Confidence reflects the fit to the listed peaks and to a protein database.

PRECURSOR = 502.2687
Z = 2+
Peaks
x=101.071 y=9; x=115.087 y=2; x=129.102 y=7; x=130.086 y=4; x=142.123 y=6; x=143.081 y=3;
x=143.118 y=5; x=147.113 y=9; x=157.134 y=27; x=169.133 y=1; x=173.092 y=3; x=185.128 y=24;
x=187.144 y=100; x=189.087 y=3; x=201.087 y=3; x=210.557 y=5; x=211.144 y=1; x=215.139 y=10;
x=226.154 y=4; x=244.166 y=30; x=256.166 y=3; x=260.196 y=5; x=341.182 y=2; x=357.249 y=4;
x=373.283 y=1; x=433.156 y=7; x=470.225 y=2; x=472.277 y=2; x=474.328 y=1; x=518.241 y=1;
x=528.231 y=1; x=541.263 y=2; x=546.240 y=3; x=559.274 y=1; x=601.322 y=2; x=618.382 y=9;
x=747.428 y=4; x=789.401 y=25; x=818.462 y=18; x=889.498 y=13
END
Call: TISTEDLPK
Estimated probability: 99%
Theoretical neutral mass: 1002.5233 Da | Bond coverage: 6 of 8 | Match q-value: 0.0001 | From protein: Putative quinone oxidoreductase YhfP (yhfP, O07615) | Location: 23-31 | Observed mass: 1002.523 Da
Ions assigned:
* 129.102 = y1-H2O
* 130.086 = y1-NH3
* 147.113 = y1
* 187.144 = a2
* 189.087 = int ST
* 211.144 = int LP
* 215.139 = b2
* 226.154 = y2-H2O
* 244.166 = y2
* 357.249 = y3
* 433.156 = int STED
* 472.277 = y4
* 601.322 = y5
* 789.401 = y7

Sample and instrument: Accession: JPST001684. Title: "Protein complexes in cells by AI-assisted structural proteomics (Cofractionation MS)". The sample analysed here came from Bacillus subtilis subsp. subtilis str. 168. Experimental condition: strain: 168. Enzymatic digestion was performed using trypsin. Recorded on Q Exactive.